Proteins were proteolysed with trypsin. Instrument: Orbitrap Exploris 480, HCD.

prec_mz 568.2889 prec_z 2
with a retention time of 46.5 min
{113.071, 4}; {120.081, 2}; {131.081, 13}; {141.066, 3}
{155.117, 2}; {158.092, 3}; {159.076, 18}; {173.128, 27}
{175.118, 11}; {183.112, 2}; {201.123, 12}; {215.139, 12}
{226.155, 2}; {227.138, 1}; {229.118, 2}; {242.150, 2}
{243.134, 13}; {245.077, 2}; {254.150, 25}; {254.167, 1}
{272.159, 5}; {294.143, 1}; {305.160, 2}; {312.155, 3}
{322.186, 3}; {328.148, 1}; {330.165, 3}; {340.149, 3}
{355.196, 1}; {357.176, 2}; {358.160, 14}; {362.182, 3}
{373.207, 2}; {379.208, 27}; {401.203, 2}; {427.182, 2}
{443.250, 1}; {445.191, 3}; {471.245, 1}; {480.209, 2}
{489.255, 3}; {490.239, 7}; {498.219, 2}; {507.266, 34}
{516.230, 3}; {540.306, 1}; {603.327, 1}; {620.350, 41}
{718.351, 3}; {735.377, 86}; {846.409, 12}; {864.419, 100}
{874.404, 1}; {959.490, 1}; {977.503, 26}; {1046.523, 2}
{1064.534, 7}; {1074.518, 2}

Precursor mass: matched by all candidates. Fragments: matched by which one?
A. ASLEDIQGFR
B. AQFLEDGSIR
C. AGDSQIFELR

A, namely ASLEDIQGFR.

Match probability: 99%
Peak assignments: y7+ 864.42; y6+ 735.38; y5+ 620.35; y4+ 507.27; y3+ 379.21; SL-CO internal 173.13; y8+ 977.50; b3-H2O+ 254.15; b2+ 159.08; LED internal 358.16; a2+ 131.08; LE internal 243.13; y7-H2O+ 846.41; SL internal 201.12; LE-CO internal 215.14; y1+ 175.12; y4-NH3+ 490.24; y9+ 1064.53; b3+ 272.16; y1-NH3+ 158.09; y2+ 322.19; SLED internal 445.19; SLE-H2O internal 312.16; LED-H2O internal 340.15; y6-NH3+ 718.35; y8++ 489.26; b5+ 516.23; b2-H2O+ 141.07; y3-NH3+ 362.18; SLE internal 330.17; ED internal 245.08; a4+ 373.21; b4+ 401.20; y9-H2O+ 1046.52; b5-H2O+ 498.22; DIQ internal 357.18; y2-NH3+ 305.16; IQ internal 242.15; SL-H2O internal 183.11; DI internal 229.12; Imm-F 120.08; y5-NH3+ 603.33; LEDI internal 471.25; y8-H2O+ 959.49